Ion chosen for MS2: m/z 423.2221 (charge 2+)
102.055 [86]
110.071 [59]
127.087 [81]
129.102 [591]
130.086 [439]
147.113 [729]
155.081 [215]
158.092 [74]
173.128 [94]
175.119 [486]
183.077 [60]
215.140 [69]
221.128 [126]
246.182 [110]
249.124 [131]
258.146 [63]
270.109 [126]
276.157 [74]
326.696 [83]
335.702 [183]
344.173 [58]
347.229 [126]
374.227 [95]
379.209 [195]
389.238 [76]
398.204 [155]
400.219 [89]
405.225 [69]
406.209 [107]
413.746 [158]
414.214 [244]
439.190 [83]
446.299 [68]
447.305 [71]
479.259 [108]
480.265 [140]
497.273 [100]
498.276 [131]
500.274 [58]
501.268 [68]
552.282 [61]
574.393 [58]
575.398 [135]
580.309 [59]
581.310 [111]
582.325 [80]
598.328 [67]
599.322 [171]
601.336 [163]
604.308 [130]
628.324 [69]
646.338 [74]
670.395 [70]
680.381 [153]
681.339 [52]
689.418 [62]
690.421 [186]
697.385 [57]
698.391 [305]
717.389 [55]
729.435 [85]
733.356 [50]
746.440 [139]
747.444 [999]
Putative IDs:
- QAEQLEK [99%]
PTMs: none
Chemical formula: C35H60N10O14
Error: +0.7 ppm
Matched intensity: 29%
Bond coverage: 5 of 6
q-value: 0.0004
From protein: DNA-directed RNA polymerase subunit beta' (rpoC, B2UQY1)
Position in protein: 870-876
Organism: Akkermansia muciniphila
Interpreted peaks: y1 147.113 | y1-H2O 129.102 | y1-NH3 130.086 | parent-H2O 2+ 414.214 | imm(E) 102.055 | b4-H2O 439.190 | y3 389.238 | y2 276.157 | y5 646.338 | y5-H2O 628.324 | y2-H2O 258.146 | b5-H2O 552.282 | b2-NH3 183.077 | y4-NH3 500.274 | y6 717.389

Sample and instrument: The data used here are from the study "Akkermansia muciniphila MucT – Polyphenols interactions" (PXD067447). The analysed material came from Akkermansia muciniphila ATCC BAA-835. The digestion used trypsin. How were the spectra acquired? On Orbitrap Exploris 480, using HCD.